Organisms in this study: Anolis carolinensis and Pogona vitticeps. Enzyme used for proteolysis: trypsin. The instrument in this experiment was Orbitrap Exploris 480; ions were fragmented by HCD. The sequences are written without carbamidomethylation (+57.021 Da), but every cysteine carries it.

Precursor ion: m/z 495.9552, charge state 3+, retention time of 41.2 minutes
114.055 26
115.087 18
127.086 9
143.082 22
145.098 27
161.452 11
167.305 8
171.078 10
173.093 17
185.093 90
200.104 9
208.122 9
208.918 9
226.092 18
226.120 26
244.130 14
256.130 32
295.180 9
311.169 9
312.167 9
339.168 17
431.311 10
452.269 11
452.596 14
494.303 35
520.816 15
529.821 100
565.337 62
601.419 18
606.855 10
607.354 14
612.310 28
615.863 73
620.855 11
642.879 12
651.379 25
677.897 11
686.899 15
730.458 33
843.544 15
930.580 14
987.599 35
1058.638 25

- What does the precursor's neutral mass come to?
  (m/z − 1.00728) × 3 = 1484.844 Da.

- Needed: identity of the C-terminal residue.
  Residue: lysine (K).

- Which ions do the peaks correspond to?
  431.31 y3+; 601.42 y5+; 730.46 y6+; 843.54 y7+; 930.58 y8+; 987.60 y9+; 494.30 y9++; 1058.64 y10+; 529.82 y10++; 565.34 y11++; 615.86 y12++; 651.38 y13++; 686.90 y14++; 114.06 b1+; 185.09 b2+; 256.13 b3+; 520.82 y10-H2O++; 606.86 y12-H2O++; 607.35 y12-NH3++; 677.90 y14-H2O++; 339.17 b4-H2O+; 115.09 int AA-CO; 143.08 int AA; 145.10 int AT-CO; 173.09 int AT; 200.10 int AAG; 226.12 int AAT-H2O; 244.13 int AAT

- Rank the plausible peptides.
  [Acetyl]-AAATAAGSLEAVKRK (0.99)

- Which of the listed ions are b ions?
  b1, b2 and b3.

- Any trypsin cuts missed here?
  Missed cleavage count: 2; located after K13 and R14.

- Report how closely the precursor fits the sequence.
  With a calculated m/z of 495.9510, the error comes to +8.5 ppm.